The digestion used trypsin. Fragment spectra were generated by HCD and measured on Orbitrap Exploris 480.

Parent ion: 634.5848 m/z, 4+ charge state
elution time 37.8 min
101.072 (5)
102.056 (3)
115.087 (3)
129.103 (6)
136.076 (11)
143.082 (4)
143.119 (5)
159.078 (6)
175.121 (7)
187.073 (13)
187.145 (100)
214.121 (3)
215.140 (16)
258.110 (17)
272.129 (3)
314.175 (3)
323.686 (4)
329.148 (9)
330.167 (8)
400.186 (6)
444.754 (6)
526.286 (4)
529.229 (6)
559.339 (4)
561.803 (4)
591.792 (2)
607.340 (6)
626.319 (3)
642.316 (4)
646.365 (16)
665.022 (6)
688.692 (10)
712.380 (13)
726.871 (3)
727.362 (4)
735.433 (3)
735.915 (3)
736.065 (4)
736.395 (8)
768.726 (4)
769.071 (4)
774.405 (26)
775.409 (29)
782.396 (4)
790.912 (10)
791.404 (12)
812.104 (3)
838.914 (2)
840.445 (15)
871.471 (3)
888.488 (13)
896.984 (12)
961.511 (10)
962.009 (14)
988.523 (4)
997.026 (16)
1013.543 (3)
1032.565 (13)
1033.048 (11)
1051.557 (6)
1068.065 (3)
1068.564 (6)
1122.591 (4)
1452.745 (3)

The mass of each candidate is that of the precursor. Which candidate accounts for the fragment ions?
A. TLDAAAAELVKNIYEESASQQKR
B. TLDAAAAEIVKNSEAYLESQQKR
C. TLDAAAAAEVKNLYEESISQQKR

B, that is, TLDAAAAEIVKNSEAYLESQQKR. Tally of matched b and y ions: 19 for A, 27 for B and 15 for C.

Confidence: 0.99
Fragment ions: immonium Q = 101.072, immonium E = 102.056, int. AA-CO = 115.087, immonium Y = 136.076, int. AA = 143.082, int. DA-CO = 159.078, y1 = 175.121, int. DA = 187.073, a2 = 187.145, int. AAA = 214.121, b2 = 215.140, int. DAA = 258.110, int. AAE = 272.129, int. AEI = 314.175, y5(2+) = 323.686, int. DAAA = 329.148, b3 = 330.167, y7(2+) = 444.754, y8(2+) = 526.286, y4 = 559.339, y9(2+) = 561.803, y10(2+) = 626.319, y5 = 646.365, y17(3+) = 665.022, y18(3+) = 688.692, y19(3+) = 712.380, y12(2+) = 726.871, y20(3+) = 736.065, y20(3+) M+1 = 736.395, y21(3+) = 774.405, y6 = 775.409, y13-NH3(2+) = 782.396, y13(2+) = 790.912, y22(3+) = 812.104, y14(2+) = 840.445, y7-NH3 = 871.471, y7 = 888.488, y15(2+) = 896.984, y16(2+) = 961.511, y16(2+) M+1 = 962.009, y17-NH3(2+) = 988.523, y17(2+) = 997.026, y18(2+) = 1032.565, y8 = 1051.557, y19(2+) = 1068.065, y19(2+) M+1 = 1068.564, y9 = 1122.591, y12 = 1452.745